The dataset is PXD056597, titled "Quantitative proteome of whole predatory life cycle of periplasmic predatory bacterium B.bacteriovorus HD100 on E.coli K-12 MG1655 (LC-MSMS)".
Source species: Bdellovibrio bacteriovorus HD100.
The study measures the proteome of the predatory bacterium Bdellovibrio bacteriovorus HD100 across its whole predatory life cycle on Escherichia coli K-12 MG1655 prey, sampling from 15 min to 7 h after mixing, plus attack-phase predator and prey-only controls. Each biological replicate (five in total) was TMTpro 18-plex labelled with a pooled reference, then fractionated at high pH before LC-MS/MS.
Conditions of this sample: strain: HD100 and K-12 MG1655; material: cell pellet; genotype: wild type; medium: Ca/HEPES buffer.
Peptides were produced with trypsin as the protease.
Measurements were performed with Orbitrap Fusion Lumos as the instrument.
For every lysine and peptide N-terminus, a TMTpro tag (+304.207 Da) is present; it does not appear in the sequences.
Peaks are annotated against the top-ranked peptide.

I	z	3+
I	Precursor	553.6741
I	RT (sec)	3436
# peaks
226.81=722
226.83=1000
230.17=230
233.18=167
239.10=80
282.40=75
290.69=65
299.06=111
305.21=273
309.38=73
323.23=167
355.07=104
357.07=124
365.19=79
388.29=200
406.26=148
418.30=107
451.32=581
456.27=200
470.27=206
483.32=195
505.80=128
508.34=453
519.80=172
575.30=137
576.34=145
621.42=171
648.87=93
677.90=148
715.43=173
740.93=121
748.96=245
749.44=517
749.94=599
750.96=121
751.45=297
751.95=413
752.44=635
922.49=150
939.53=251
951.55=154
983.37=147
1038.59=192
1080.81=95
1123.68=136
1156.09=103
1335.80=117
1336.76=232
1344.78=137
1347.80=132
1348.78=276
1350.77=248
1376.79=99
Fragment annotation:
ion	m/z
y(1)+ +K	451.32
y(2)+ +G	508.34
y(3)+ +L	621.42
b(5)+	939.53
b(5)++	470.27
b(6)+ +V	1038.59
b(6)++	519.80
b(7)++ +L	576.34
b(5)-NH3+	922.49
tag ion	305.21
Shortlist:
- RVYSEVLGK: fairly confident, 95%
PTMs: only the fixed ones | Molecular formula: C63[13C]14H129N15[15N]4O20 | Theoretical neutral mass: 1658.0012 Da | Precursor mass error: -0.5 ppm | Explained intensity: 22% | Backbone bonds with an ion: 4 of 8 | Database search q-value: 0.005 | Organism: Bdellovibrio bacteriovorus